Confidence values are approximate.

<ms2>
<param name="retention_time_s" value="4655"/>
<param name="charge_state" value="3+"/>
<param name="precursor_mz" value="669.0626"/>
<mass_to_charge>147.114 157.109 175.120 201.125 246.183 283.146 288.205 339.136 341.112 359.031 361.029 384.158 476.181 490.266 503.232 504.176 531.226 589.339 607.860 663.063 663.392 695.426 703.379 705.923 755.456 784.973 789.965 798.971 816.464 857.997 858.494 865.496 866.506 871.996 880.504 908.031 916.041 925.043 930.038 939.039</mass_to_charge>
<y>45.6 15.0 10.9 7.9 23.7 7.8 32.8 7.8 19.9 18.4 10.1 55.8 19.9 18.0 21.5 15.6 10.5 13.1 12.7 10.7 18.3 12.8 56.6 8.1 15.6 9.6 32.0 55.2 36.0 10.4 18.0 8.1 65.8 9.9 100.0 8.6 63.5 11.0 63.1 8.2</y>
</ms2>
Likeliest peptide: RPVVSVGYVTRPVVSYVK (99%)
Monoisotopic mass: 2004.1520 Da | Precursor error: +6.9 ppm | Matched intensity: 51% | Cleavages seen: 9 of 17 | From protein: Secreted protein, putative (8052545, B7PGH4) | Protein positions: 52-69 | Organism: Ixodes scapularis | Neutral mass: 2004.166 Da | Order not fixed by the main ion series: P2-G7, V9-R11, P12-V13
Assignments:
y1	147.114
y2	246.183
y17^2	925.043
b7	695.426
b8	858.494
b11^2	607.860
b13^2	705.923
b14^2	755.456
b15^2	798.971
b16^2	880.504
b17^2	930.038
y17-H2O^2	916.041
b15-H2O^2	789.965
b16-NH3^2	871.996
p-H2O^3	663.063
p-NH3^3	663.392
internal VT	201.125

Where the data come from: Species listed for the study: Ixodes scapularis and Oryctolagus cuniculus. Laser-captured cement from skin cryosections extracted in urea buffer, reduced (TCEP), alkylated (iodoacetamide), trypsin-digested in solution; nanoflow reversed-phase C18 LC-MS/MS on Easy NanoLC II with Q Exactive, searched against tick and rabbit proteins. enzyme=trypsin. Acquisition was done on Q Exactive HF.